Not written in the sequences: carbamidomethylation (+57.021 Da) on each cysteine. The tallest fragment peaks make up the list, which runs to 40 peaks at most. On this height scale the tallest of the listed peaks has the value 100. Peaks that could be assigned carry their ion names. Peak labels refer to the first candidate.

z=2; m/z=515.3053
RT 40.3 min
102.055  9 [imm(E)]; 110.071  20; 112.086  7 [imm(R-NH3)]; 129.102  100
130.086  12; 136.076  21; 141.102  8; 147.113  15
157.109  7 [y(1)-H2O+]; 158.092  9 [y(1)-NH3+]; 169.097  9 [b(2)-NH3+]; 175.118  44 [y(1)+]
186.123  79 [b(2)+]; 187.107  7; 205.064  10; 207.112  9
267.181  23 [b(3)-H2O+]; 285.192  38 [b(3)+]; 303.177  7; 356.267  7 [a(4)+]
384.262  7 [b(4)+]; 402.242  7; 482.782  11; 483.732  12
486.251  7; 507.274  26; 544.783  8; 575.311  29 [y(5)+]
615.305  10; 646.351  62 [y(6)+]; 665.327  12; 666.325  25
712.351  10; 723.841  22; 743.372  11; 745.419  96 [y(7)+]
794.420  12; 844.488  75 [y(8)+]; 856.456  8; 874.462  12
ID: GKVVASLAER
Probability: 99%
Also possible: none
Modifications: none; Calculated mass: 1028.5978 Da; Precursor mass error: -1.7 ppm; Explained intensity: 55%; Bonds covered: 5 of 9

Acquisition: Protease: trypsin. Setup: Orbitrap Exploris 480, HCD.